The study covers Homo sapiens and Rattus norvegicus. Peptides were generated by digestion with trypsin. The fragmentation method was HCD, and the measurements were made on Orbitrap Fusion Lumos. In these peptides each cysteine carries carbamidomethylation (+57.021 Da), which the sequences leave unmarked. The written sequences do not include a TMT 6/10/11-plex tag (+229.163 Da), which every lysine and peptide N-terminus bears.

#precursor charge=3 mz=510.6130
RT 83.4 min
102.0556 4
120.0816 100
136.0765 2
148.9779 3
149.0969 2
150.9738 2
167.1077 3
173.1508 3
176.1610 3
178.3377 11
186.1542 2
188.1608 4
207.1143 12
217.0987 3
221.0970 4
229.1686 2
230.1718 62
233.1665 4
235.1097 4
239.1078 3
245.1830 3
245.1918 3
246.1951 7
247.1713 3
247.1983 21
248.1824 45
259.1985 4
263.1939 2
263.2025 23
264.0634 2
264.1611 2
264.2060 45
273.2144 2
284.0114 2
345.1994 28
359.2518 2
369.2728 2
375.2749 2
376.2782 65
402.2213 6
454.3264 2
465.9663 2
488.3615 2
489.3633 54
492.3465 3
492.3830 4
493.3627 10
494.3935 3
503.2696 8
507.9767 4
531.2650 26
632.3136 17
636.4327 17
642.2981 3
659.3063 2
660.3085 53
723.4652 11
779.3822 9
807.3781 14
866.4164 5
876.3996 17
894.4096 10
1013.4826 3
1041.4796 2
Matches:
1. N[Deamidated]GEEFSFLK - secure
Modifications: deamidation on N1
Calculated monoisotopic mass: 1528.8179 Da
Error: -0.5 ppm
Matched intensity: 69%
From protein: Neuroserpin (SERPINI1, Q99574)
Measured neutral mass: 1528.817 Da
Fragment ions:
- y(1), 376.2782
- y(2), 489.3633
- y(2)^2, 245.1830
- y(3), 636.4327
- y(4), 723.4652
- b(1), 345.1994
- b(2), 402.2213
- b(3), 531.2650
- b(4), 660.3085
- b(5), 807.3781
- b(6), 894.4096
- b(7), 1041.4796
- y(1)-NH3, 359.2518
- b(4)-H2O, 642.2981
- b(6)-H2O, 876.3996
- a(3), 503.2696
- a(4), 632.3136
- a(5), 779.3822
- a(6), 866.4164
- a(7), 1013.4826
- internal FS-CO, 207.1143
- internal FS-H2O, 217.0987
- internal FS, 235.1097
- imm E, 102.0556
- imm F, 120.0816
- tag ion, 230.1718